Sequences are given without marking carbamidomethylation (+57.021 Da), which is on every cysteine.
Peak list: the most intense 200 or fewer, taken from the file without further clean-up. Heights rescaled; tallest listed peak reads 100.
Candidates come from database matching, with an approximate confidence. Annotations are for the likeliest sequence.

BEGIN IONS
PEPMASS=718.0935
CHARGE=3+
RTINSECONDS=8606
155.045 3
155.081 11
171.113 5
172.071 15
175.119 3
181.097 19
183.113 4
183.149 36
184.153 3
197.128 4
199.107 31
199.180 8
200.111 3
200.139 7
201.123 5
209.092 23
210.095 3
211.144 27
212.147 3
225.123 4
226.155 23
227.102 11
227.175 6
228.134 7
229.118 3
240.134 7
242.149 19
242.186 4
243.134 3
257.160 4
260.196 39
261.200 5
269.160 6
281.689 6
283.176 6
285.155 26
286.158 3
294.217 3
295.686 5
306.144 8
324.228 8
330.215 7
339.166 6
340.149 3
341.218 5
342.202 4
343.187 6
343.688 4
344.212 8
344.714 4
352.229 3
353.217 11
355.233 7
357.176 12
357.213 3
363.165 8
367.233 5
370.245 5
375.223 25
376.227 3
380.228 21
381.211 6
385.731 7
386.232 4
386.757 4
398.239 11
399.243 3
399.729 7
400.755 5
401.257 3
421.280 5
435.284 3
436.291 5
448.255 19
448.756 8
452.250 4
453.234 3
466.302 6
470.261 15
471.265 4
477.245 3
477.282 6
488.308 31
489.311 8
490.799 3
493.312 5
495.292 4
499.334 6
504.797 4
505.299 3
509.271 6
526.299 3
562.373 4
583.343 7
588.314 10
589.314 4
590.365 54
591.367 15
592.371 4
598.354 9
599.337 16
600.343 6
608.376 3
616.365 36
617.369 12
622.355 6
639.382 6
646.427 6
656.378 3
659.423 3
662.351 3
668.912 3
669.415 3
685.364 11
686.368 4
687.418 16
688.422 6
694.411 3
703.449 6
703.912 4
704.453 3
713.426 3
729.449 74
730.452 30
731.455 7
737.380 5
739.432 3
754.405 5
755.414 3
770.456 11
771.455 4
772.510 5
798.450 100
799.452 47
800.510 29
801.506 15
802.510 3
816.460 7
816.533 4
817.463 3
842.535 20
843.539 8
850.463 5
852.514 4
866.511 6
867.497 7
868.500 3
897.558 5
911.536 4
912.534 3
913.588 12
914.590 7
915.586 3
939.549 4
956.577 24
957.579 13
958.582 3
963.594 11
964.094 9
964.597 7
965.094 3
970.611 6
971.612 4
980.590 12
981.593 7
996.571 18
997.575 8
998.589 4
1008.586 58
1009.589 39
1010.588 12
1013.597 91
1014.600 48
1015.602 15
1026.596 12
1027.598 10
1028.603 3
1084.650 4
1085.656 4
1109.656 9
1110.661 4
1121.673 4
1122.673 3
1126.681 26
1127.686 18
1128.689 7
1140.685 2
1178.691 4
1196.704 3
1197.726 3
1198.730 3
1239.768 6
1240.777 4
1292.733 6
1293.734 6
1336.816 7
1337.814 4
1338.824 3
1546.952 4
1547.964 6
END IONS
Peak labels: 155.081 [internal PG]; 171.113 [internal LG]; 172.071 [internal GN]; 183.149 [internal PL-CO]; 184.153 [internal PL-CO iso1]; 199.107 [a2]; 199.180 [internal LL-CO]; 200.111 [a2 iso1]; 200.139 [internal NL-CO]; 201.123 [internal LD-CO]; 209.092 [b2-H2O]; 210.095 [b2-H2O iso1]; 211.144 [internal PL]; 212.147 [internal PL iso1]; 226.155 [internal PK]; 227.102 [b2]; 227.175 [internal LL]; 228.134 [internal NL]; 229.118 [internal LD]; 242.149 [internal LQ]; 242.186 [y2-H2O]; 260.196 [y2]; 261.200 [y2 iso1]; 283.176 [internal GPK]; 285.155 [internal LGN]; 286.158 [internal LGN iso1]; 306.144 [b3-H2O]; 324.228 [internal LPL]; 341.218 [internal NLL]; 342.202 [internal LDL]; 343.187 [b7-H2O²⁺]; 343.688 [b7-H2O²⁺ iso1]; 355.233 [internal LLQ]; 357.176 [internal QLD]; 357.213 [y3-H2O]; 363.165 [b4-H2O]; 375.223 [y3]; 376.227 [y3 iso1]; 380.228 [internal PGPK]; 398.239 [internal LLGN]; 399.243 [internal LLGN iso1]; 399.729 [b8-H2O²⁺]; 421.280 [internal PLPL]; 436.291 [internal PKPL]; 448.255 [b9-H2O²⁺]; 448.756 [b9-H2O²⁺ iso1]; 470.261 [internal LQLD]; 471.265 [internal LQLD iso1]; 477.282 [internal PPGPK]; 488.308 [y4]; 489.311 [y4 iso1]; 495.292 [internal PLLGN]; 504.797 [b10-H2O²⁺]; 505.299 [b10-H2O²⁺ iso1]; 588.314 [b6-H2O]; 589.314 [b6-H2O iso1]; 590.365 [internal PGPKPL]; 591.367 [internal PGPKPL iso1]; 592.371 [internal PGPKPL iso2]; 598.354 [y5-H2O]; 599.337 [y5-NH3]; 600.343 [y5-NH3 iso1]; 608.376 [internal PLLGNL]; 616.365 [y5]; 617.369 [y5 iso1]; 646.427 [internal PKPLPL]; 668.912 [y12²⁺]; 669.415 [y12²⁺ iso1]; 685.364 [b7-H2O]; 686.368 [b7-H2O iso1]; 703.912 [b14-NH3²⁺]; 729.449 [y6]; 730.452 [y6 iso1]; 731.455 [y6 iso2]; 798.450 [b8-H2O]; 799.452 [b8-H2O iso1]; 816.460 [b8]; 817.463 [b8 iso1]; 842.535 [y7]; 843.539 [y7 iso1]; 939.549 [y8-NH3]; 956.577 [y8]; 957.579 [y8 iso1]; 958.582 [y8 iso2]; 963.594 [y18²⁺]; 964.094 [y18²⁺ iso1]; 964.597 [y18²⁺ iso2]; 965.094 [y18²⁺ iso3]; 996.571 [y9-NH3]; 997.575 [y9-NH3 iso1]; 1008.586 [b10-H2O]; 1009.589 [b10-H2O iso1]; 1010.588 [b10-H2O iso2]; 1013.597 [y9]; 1014.600 [y9 iso1]; 1015.602 [y9 iso2]; 1026.596 [b10]; 1027.598 [b10 iso1]; 1028.603 [b10 iso2]; 1109.656 [y10-NH3]; 1110.661 [y10-NH3 iso1]; 1121.673 [b11-H2O]; 1122.673 [b11-H2O iso1]; 1126.681 [y10]; 1127.686 [y10 iso1]; 1128.689 [y10 iso2]; 1178.691 [b12-H2O]; 1196.704 [b12]; 1239.768 [y11]; 1240.777 [y11 iso1]; 1292.733 [b13-H2O]; 1293.734 [b13-H2O iso1]; 1336.816 [y12]; 1337.814 [y12 iso1]; 1338.824 [y12 iso2]; 1546.952 [y14]; 1547.964 [y14 iso1]
Peptide call: EPPGPKPLPLLGNLLQLDLK
How sure: 0.99
Calculated mass: 2151.2667 Da
Backbone bonds with an ion: 13 of 19
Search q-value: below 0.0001
Protein match: Cytochrome P450 2K1 (A0A8C4HX89)
Residues: 42-61
Organism: Dicentrarchus labrax
Measured neutral mass: 2151.259 Da
Order not fixed by the main ion series: E1-P2, P3-K6, P7-L8, L19-K20

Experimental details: Taxon: Dicentrarchus labrax. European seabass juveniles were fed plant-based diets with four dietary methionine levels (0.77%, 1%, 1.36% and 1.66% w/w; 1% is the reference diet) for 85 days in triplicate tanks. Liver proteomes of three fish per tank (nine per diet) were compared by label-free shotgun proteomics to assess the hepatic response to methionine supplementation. Experimental condition: material: liver; time: 85 days of feeding. Digest: trypsin. MS/MS acquired on Q Exactive.